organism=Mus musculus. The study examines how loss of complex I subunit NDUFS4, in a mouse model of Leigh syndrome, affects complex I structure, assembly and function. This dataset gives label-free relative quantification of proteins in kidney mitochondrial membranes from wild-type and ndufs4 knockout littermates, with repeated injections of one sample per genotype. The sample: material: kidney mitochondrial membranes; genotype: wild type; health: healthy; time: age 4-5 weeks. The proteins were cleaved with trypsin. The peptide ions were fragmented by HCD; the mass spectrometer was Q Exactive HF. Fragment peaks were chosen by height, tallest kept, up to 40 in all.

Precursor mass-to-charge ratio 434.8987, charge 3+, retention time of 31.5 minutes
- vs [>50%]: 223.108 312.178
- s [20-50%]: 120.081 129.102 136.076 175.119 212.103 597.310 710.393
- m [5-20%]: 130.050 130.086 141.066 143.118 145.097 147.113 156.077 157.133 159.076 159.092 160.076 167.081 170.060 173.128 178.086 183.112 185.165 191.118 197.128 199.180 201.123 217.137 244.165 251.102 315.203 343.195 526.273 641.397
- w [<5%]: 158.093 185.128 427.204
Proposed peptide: SYGTAILAVDHR (prob. 0.99)
Modified residues: none
Theoretical neutral mass: 1301.6728 Da
Intensity explained: 58%
Organism: Mus musculus
Precursor neutral mass: 1301.674 Da
Peptide ends: one end was not made by the enzyme
Order taken from the database: S1-Y2, G3-I6
Matched peaks: y1 (175.119), y2 (312.178), y3 (427.204), y4 (526.273), y5 (597.310), y6 (710.393), b2 (251.102), y1-NH3 (158.093), a2 (223.108), internal-GT-H2O (141.066), internal-AI-CO (157.133), internal-GT (159.076), internal-AI (185.128), internal-GTAI (343.195), immonium Y (136.076)